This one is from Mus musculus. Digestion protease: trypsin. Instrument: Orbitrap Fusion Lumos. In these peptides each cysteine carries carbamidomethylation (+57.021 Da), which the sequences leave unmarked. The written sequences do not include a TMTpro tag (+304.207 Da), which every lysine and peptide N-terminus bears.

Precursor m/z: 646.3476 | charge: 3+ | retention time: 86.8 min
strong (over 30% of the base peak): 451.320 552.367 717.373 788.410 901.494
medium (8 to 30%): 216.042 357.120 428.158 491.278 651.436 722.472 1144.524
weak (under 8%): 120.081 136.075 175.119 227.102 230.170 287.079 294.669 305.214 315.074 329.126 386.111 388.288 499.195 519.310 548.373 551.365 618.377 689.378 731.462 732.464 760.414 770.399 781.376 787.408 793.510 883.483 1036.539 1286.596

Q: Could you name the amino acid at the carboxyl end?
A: K, lysine.

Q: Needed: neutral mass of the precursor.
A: It comes to 1936.021 Da, via (m/z − 1.00728) × 3.

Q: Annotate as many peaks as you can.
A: 451.320 -> y1 +K, 552.367 -> y2 +T, 651.436 -> y3 +V, 722.472 -> y4 +A, 793.510 -> y5 +A, 1036.539 -> y6 +Y[Phospho], 491.278 -> b2 +GE, 717.373 -> b4 +PE, 788.410 -> b5 +A, 901.494 -> b6 +L, 1144.524 -> b7 +Y[Phospho], 1286.596 -> b9 +AA, 770.399 -> b5-H2O, 883.483 -> b6-H2O, 689.378 -> a4, 760.414 -> a5, 227.102 -> int. EP, 287.079 -> int. Y[Phospho]A-CO, 315.074 -> int. Y[Phospho]A, 329.126 -> int. LY[Phospho]-CO, 357.120 -> int. LY[Phospho], 386.111 -> int. Y[Phospho]AA, 428.158 -> int. ALY[Phospho], 499.195 -> int. ALY[Phospho]A, 136.075 -> Imm-Y, 216.042 -> Imm-Y(ph), 305.214 -> tag ion

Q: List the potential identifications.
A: {"GEPEALY[Phospho]AAVTK": 0.99}

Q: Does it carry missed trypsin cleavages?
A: Count: 0.

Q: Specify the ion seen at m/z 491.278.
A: The ion observed at m/z 491.278 is b2. It represents the first 2 residues (GE), charge 1+.